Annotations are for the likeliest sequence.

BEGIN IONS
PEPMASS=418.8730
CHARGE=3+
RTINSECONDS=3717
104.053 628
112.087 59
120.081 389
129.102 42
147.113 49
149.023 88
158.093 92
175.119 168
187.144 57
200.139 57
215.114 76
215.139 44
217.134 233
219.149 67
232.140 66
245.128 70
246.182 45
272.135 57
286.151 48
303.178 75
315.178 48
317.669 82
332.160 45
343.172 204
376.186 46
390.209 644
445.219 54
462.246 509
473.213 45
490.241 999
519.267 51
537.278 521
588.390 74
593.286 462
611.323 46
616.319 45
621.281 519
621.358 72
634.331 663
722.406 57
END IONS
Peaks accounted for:
- 490.241: b4
- 634.331: y6
- 390.209: y4
- 104.053: immonium M
- 537.278: y5
- 621.281: b5
- 462.246: a4
- 593.286: a5
- 120.081: immonium F
- 217.134: int PF-CO
- 343.172: b3
- 175.119: y1
- 158.093: y1-NH3
- 317.669: y6^2+
- 215.114: y2-NH3
- 303.178: y3
- 245.128: int PF
- 232.140: y2
- 112.087: immonium R-NH3
- 272.135: b2
- 519.267: y5-H2O
- 286.151: y3-NH3
- 315.178: a3
- 473.213: b4-NH3
- 616.319: y6-H2O
- 332.160: int PFS
Suggested sequence: RDAFMPFSAGR (confidence 0.99)
Formula: C55H83N17O15S; Calculated mass: 1253.5975 Da; Precursor error: -0.3 ppm; Bonds covered: 9 of 10; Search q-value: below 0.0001

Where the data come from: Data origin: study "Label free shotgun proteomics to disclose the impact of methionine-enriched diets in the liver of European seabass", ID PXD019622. Source organism: Dicentrarchus labrax. Sample details: material: liver; time: 85 days of feeding. Cleaved with trypsin. Instrument | Q Exactive.